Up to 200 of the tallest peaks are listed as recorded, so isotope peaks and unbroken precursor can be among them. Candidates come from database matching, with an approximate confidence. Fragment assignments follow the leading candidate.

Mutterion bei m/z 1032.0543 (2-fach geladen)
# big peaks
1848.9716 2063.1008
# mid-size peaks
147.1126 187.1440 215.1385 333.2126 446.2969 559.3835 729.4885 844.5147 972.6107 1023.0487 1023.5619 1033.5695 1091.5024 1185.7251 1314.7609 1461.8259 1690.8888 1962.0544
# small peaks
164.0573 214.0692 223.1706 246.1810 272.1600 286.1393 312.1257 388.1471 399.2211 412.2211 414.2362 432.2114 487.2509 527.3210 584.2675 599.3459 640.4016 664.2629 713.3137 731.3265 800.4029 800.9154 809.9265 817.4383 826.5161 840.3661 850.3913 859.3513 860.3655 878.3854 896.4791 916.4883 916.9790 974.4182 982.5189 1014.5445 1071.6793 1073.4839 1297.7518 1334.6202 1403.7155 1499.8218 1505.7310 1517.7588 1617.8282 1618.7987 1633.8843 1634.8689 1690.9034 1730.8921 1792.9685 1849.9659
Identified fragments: none made
Top hit: not identified
Neutral mass: 2062.094 Da

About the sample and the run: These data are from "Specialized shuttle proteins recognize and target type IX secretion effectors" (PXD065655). Derived from Flavobacterium johnsoniae. Proteins were cut into peptides with trypsin. MS instrument: Q Exactive Plus. Fragment m/z values are singly charged equivalents where a charge could be assigned, and as recorded otherwise.